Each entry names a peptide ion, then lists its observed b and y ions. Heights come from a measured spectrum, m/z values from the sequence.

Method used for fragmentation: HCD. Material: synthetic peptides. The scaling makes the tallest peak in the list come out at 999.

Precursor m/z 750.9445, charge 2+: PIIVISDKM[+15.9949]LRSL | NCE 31
132.102 20 y1
211.144 999 b2
324.228 889 b3
375.235 30 y3
423.297 619 b4
483.258 50 y8++
488.319 40 y4
536.381 110 b5
539.800 80 y9++
589.334 200 y10++
635.354 70 y5
641.881 80 b11++
645.876 509 y11++
685.397 40 b12++
702.418 100 y12++
738.440 40 b7
763.449 220 y6
878.476 140 y7
965.508 609 y8
1078.593 609 y9
1177.661 430 y10
1290.745 240 y11

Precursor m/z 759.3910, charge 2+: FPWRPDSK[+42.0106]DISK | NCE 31
147.113 250 y1
234.145 480 y2
245.128 50 b2
347.229 180 y3
462.256 50 y4
586.280 390 b9++
587.309 70 b4
685.857 260 y11++
686.338 100 b11++
719.393 160 y6
799.389 220 b6
931.473 70 y8
1171.553 999 b9
1284.637 290 b10
1371.669 140 b11

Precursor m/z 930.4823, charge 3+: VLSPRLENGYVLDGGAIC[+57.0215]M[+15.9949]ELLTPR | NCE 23
272.172 874 y2
373.219 999 y3
486.303 250 y4
565.304 125 b10++
614.838 125 b11++
781.389 250 y14++
912.455 125 y16++
1035.496 375 y8
1129.600 250 b10
1148.580 375 y9
1152.572 250 b21++
1209.114 125 b22++
1228.668 375 b11
1259.638 250 b23++

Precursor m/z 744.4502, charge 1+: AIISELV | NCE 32
118.086 70 y1
185.128 999 b2
231.170 460 y2
298.213 729 b3
360.213 40 y3
385.245 270 b4
447.245 60 y4
514.287 539 b5
560.329 20 y5
627.371 100 b6

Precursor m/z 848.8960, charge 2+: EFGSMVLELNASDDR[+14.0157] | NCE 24
304.162 80 y2
506.221 90 y4
552.212 70 b5
577.258 170 y5
651.281 230 b6
691.301 440 y6
764.365 170 b7
804.385 440 y7
893.407 70 b8
933.427 709 y8
1046.511 999 y9
1145.580 380 y10
1276.620 70 y11

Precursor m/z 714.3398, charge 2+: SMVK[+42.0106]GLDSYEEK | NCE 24
147.113 40 y1
219.080 410 b2
276.155 60 y2
318.148 150 b3
405.198 40 y3
488.254 230 b4
545.275 40 b5
555.769 310 y9++
568.261 40 y4
605.304 719 y10++
655.293 100 y5
658.359 40 b6
670.824 50 y11++
770.320 200 y6
773.386 20 b7
860.418 10 b8
883.404 110 y7
940.426 999 y8
1110.531 500 y9
1152.524 20 b10
1209.600 210 y10
1281.567 20 b11

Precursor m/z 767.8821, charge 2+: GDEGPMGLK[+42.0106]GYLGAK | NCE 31
147.113 100 y1
173.056 130 b2
218.150 50 y2
275.171 320 y3
302.098 50 b3
359.120 40 b4
388.255 210 y4
540.299 40 y10++
551.319 100 y5
587.213 30 b6
588.826 609 y11++
608.340 589 y6
617.337 170 y12++
644.234 20 b7
757.319 20 b8
778.446 559 y7
891.530 210 y8
927.424 20 b9
948.551 999 y9
1079.592 240 y10
1176.645 280 y11
1233.666 140 y12

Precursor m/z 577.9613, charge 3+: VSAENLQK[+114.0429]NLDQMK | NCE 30
147.113 310 y1
187.108 410 b2
278.153 230 y2
387.187 60 b4
406.212 220 y3
495.755 180 y7++
501.230 110 b5
521.239 450 y4
559.785 60 y8++
614.314 60 b6
616.327 260 y9++
634.323 340 y5
673.348 390 y10++
737.870 200 y11++
748.366 639 y6
773.388 639 y12++
793.386 60 b13++
816.904 999 y13++
990.504 500 y7
1118.562 340 y8
1231.646 130 y9